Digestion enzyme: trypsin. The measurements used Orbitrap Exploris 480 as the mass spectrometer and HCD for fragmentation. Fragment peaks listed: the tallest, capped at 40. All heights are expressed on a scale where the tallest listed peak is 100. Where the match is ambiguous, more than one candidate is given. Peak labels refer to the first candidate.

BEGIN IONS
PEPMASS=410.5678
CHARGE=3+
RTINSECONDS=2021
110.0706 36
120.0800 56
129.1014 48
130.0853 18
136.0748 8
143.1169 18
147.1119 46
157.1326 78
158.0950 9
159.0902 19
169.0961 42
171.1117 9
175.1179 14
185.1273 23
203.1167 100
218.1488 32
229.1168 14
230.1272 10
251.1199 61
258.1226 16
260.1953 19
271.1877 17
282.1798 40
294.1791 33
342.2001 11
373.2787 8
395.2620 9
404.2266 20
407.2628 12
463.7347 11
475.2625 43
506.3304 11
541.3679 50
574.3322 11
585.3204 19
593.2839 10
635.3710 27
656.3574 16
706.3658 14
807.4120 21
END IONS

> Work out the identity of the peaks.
[(147.1119, "y1"), (218.1488, "y2"), (404.2266, "y3"), (475.2625, "y4"), (574.3322, "y5"), (585.3204, "b5"), (656.3574, "b6"), (129.1014, "y1-18"), (130.0853, "y1-17"), (342.2001, "internal LID"), (159.0902, "Imm-W")]

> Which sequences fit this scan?
KLIDDAVAWAK
P(correct): 0.99

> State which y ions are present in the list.
y1, y2, y3, y4 and y5.

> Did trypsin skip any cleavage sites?
1, after K1.

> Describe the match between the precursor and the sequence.
Calc. m/z 410.5678, error 0.0 ppm.